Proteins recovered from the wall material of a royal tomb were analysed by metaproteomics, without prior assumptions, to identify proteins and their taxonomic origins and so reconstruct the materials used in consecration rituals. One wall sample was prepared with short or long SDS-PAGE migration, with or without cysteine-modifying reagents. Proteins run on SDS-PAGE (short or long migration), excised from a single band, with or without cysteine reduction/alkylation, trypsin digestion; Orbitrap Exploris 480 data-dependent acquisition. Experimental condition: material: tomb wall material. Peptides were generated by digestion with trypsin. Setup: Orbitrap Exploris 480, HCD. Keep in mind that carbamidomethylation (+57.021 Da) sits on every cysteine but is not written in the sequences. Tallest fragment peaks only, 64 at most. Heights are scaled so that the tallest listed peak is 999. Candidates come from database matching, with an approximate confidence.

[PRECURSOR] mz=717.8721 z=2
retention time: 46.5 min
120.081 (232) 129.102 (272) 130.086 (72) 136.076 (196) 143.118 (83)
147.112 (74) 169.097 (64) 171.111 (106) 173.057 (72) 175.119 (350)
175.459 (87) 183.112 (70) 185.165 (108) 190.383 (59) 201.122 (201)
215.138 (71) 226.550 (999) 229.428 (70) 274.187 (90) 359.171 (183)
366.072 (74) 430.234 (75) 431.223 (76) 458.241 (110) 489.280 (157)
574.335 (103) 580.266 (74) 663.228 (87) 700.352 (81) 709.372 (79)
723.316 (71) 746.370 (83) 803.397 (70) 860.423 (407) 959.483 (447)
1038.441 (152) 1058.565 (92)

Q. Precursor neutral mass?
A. 1433.730 Da. Working: subtract the proton mass 1.00728 from the m/z, then multiply by 2.

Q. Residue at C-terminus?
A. R, that is, arginine.

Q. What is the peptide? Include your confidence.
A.
1. GAFTVVGGGDSAAAVR (high)

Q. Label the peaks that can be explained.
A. 120.08 is imm F; 175.12 is y1; 274.19 is y2; 359.17 is b4-H2O; 458.24 is b5-H2O; 574.34 is y6; 746.37 is b9; 803.40 is y9; 860.42 is y10; 959.48 is y11; 1058.57 is y12

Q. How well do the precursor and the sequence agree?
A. With a calculated m/z of 717.8704, the error comes to +2.3 ppm.

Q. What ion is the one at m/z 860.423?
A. Assignment for m/z 860.423: y10, i.e. the last 10 residues (GGGDSAAAVR), charge 1+.

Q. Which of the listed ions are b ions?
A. b9.